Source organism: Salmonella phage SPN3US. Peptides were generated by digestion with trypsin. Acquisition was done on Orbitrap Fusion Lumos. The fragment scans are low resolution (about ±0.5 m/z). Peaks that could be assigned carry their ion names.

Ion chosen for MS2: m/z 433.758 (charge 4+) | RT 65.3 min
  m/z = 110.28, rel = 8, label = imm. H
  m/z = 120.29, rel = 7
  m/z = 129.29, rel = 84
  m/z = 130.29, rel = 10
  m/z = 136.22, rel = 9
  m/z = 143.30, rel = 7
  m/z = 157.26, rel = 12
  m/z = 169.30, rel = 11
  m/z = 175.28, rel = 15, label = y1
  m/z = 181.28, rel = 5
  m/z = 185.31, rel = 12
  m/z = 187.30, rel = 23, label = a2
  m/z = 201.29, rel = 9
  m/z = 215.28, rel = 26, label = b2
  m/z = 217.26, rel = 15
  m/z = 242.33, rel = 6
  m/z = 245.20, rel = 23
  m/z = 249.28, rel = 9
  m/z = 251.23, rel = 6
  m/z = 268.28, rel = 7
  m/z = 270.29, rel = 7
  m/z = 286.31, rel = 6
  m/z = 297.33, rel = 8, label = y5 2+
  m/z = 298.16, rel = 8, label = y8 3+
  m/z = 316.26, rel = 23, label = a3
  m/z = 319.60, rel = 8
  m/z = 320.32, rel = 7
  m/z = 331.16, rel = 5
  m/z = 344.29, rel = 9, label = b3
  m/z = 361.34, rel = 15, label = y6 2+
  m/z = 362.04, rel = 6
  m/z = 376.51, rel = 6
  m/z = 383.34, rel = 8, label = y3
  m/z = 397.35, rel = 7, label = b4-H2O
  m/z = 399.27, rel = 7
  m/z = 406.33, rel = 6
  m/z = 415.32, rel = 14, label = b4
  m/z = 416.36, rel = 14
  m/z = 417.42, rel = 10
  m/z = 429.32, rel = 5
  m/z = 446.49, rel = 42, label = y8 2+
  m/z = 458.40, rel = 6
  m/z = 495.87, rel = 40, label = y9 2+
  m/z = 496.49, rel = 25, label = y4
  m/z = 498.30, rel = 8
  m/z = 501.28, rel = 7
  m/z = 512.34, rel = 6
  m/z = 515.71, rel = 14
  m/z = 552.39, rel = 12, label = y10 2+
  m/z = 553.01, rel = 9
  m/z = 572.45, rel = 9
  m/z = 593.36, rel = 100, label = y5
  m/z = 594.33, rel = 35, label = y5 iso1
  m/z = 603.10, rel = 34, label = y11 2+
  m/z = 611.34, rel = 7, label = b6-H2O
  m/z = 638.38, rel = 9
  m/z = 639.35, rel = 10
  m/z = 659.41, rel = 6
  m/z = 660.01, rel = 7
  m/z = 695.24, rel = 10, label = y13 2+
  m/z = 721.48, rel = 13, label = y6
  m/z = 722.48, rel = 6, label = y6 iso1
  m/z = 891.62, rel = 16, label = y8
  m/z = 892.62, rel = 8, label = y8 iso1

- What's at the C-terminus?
  Arginine, R.

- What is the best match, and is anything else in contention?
  VDEAITLVGLKPLAHR [near certain]

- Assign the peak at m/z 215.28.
  m/z 215.28 represents b2, namely the first 2 residues (VD), charge 1+.

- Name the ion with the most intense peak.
  The annotation at m/z 593.36 is y5, which stands for the last 5 residues (PLAHR), charge 1+.

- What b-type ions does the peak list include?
  b2, b3 and b4.